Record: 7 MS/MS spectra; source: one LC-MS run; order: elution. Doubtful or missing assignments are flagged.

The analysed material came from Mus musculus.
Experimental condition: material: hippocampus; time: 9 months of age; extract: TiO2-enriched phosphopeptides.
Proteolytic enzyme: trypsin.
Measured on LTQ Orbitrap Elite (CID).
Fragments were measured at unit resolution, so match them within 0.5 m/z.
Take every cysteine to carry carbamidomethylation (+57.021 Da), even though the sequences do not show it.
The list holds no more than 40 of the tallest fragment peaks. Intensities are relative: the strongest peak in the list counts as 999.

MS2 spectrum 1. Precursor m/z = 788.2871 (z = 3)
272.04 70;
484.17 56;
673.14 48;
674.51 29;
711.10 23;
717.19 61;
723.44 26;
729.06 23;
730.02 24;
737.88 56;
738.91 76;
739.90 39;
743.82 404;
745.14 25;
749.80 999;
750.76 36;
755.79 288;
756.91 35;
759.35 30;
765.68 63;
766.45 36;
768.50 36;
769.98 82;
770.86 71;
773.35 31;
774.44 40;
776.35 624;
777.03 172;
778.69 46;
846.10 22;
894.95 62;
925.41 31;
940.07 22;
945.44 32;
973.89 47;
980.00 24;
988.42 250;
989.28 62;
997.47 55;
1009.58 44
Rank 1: ESEAGTGSS(+79.97)EHEDGEREGS(+79.97)PR [uncertain, 55%]; or ESEAGTGS(+79.97)SEHEDGEREGS(+79.97)PR [outside chance, 30%]
The fragments leave the site open.
Organism: Mus musculus
Precursor neutral mass: 2361.839 Da
Assignments for the leading candidate:
m/z 272.04: y2
m/z 755.79: parent-H3PO4³⁺
m/z 894.95: y15²⁺
m/z 945.44: y16²⁺
m/z 973.89: y17²⁺
m/z 997.47: b19-H3PO4²⁺
m/z 1009.58: y18²⁺

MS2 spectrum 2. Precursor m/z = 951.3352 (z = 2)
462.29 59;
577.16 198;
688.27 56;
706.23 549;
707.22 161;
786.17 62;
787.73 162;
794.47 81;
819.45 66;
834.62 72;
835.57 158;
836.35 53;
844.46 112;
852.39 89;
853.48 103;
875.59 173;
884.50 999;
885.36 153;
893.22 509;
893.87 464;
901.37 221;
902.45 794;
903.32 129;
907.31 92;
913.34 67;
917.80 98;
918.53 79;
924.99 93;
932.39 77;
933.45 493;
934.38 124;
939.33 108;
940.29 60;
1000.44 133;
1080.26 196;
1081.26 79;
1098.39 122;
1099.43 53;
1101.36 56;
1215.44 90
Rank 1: ESS(+79.97)DSTNTT(+79.97)IEDEDAK [uncertain, 40%]; or ES(+79.97)SDSTNTT(+79.97)IEDEDAK [outside chance, 25%]; or ESSDS(+79.97)TNTT(+79.97)IEDEDAK [outside chance, 15%]; or ESS(+79.97)DSTNT(+79.97)TIEDEDAK [outside chance, 5%]
The fragments leave the site open.
Organism: Mus musculus
Precursor neutral mass: 1900.656 Da
Assignments for the leading candidate:
m/z 462.29: y4
m/z 577.16: y5
m/z 688.27: y6-H2O
m/z 706.23: y6
m/z 707.22: y6 isotope
m/z 794.47: y14-H3PO4²⁺
m/z 819.45: y7
m/z 902.45: parent-H3PO4²⁺
m/z 1000.44: y8
m/z 1098.39: b10-H3PO4
m/z 1099.43: b10-H3PO4 isotope
m/z 1101.36: y9
m/z 1215.44: y10

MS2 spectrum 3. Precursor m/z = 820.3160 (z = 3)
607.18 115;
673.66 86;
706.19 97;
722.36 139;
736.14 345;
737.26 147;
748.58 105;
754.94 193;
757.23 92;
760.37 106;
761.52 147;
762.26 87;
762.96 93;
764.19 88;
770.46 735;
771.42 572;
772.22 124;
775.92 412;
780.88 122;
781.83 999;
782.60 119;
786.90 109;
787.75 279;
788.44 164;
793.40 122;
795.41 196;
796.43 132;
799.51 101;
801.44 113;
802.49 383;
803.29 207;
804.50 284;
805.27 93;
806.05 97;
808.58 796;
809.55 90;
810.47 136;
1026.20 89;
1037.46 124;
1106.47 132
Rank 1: NDGVKES(+79.97)SES(+79.97)TNTTIEDEDTK [outside chance, 10%]; or NDGVKES(+79.97)SESTNT(+79.97)TIEDEDTK [outside chance, 10%]; or NDGVKESSES(+79.97)TNT(+79.97)TIEDEDTK [outside chance, 10%]; or NDGVKESS(+79.97)ES(+79.97)TNTTIEDEDTK [outside chance, 10%]
The fragments leave the site open.
Precursor neutral mass: 2457.926 Da
Assignments for the leading candidate:
m/z 607.18: y5
m/z 706.19: b13-H3PO4²⁺
m/z 736.14: y6
m/z 737.26: y6 isotope
m/z 781.83: y13²⁺
m/z 787.75: parent-H3PO4³⁺
m/z 806.05: b14²⁺
m/z 1026.20: b9
m/z 1037.46: y17²⁺
m/z 1106.47: b19²⁺ or y19-H2O²⁺

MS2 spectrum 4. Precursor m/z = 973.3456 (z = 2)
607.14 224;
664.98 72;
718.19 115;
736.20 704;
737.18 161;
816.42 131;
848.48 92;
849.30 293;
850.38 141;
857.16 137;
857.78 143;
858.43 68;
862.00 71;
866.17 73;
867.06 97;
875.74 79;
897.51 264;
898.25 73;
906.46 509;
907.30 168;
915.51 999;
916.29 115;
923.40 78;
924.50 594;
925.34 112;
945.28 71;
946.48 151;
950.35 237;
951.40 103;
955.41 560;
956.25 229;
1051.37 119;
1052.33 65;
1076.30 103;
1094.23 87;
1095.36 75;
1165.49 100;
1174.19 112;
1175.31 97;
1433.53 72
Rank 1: ESS(+79.97)ES(+79.97)TNTTIEDEDTK [uncertain, 45%]; or ESS(+79.97)EST(+79.97)NTTIEDEDTK [outside chance, 20%]; or ES(+79.97)SES(+79.97)TNTTIEDEDTK [outside chance, 15%]; or ES(+79.97)SEST(+79.97)NTTIEDEDTK [outside chance, 5%]
The fragments leave the site open.
Organism: Mus musculus
Precursor neutral mass: 1944.677 Da
Assignments for the leading candidate:
m/z 607.14: y5
m/z 718.19: y6-H2O
m/z 736.20: y6
m/z 737.18: y6 isotope
m/z 816.42: y14-H3PO4²⁺
m/z 849.30: y7
m/z 850.38: y7 isotope
m/z 867.06: a7
m/z 898.25: b8-H3PO4
m/z 924.50: parent-H3PO4²⁺
m/z 950.35: y8
m/z 951.40: y8 isotope
m/z 1051.37: y9
m/z 1052.33: y9 isotope
m/z 1165.49: y10
m/z 1433.53: y12

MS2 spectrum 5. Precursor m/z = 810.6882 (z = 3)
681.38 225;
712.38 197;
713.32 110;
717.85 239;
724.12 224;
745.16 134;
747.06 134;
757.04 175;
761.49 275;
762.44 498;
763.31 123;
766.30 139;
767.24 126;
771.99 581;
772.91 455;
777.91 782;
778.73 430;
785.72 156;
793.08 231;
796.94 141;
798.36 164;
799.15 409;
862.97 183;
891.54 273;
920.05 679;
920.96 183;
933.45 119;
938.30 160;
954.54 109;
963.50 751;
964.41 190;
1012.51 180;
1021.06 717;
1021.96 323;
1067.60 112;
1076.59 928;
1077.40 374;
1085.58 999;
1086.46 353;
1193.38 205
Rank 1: LFEDSGGNSGGSGGGGRPTLSS(+79.97)PEK [uncertain, 60%]; or LFEDSGGNSGGSGGGGRPTLS(+79.97)SPEK [outside chance, 20%]
The fragments leave the site open.
Precursor neutral mass: 2429.043 Da
Assignments for the leading candidate:
m/z 747.06: b17²⁺
m/z 757.04: y17-H3PO4²⁺
m/z 762.44: y16²⁺
m/z 777.91: parent-H3PO4³⁺
m/z 862.97: y18²⁺
m/z 891.54: y19²⁺
m/z 920.05: y20²⁺
m/z 938.30: y8
m/z 963.50: y21²⁺
m/z 1021.06: y22²⁺
m/z 1085.58: y23²⁺

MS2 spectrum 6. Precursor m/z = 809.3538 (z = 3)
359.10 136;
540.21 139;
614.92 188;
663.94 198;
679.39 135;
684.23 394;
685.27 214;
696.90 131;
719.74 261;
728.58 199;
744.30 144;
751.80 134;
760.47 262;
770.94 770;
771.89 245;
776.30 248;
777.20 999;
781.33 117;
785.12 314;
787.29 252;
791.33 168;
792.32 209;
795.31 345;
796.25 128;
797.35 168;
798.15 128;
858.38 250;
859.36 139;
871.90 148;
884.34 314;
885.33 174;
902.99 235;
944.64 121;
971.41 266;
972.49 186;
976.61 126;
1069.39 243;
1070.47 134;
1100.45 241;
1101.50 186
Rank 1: LAGDMGELALEGAEGQAEGST(+79.97)PDK [favoured, 75%]; or LAGDMGELALEGAEGQAEGS(+79.97)TPDK [outside chance, 10%]
The fragments leave the site open.
Organism: Mus musculus
Precursor neutral mass: 2425.040 Da
Assignments for the leading candidate:
m/z 359.10: y3
m/z 540.21: y4
m/z 614.92: b13²⁺ or y13-H3PO4²⁺
m/z 663.94: y13²⁺
m/z 679.39: b14²⁺ or y14-H3PO4²⁺
m/z 684.23: y6
m/z 685.27: y6 isotope
m/z 728.58: y14²⁺
m/z 785.12: y15²⁺
m/z 787.29: b8
m/z 795.31: y7-H2O
m/z 858.38: b9
m/z 859.36: b9 isotope
m/z 871.90: b18²⁺
m/z 884.34: y8
m/z 885.33: y8 isotope
m/z 971.41: b10 or y10-H3PO4
m/z 1069.39: y10
m/z 1070.47: y10 isotope
m/z 1100.45: y11-H3PO4 or b11

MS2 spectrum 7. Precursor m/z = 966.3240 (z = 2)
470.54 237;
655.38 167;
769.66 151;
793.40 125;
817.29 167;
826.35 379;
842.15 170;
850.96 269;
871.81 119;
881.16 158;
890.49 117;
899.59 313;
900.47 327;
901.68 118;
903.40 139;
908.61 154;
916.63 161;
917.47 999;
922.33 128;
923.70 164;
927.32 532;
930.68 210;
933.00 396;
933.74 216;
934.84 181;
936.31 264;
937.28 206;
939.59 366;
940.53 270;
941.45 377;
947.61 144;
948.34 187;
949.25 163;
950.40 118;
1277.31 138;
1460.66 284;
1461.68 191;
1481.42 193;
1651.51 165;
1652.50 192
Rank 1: EESEES(+79.97)EDDM(+15.99)GFGLFD [uncertain, 60%]; or EES(+79.97)EESEDDM(+15.99)GFGLFD [outside chance, 30%]
The fragments leave the site open.
Organism: Mus musculus
Precursor neutral mass: 1930.633 Da
Assignments for the leading candidate:
m/z 655.38: y6
m/z 900.47: b7
m/z 1277.31: b10
m/z 1481.42: b12
m/z 1651.51: b14
m/z 1652.50: b14 isotope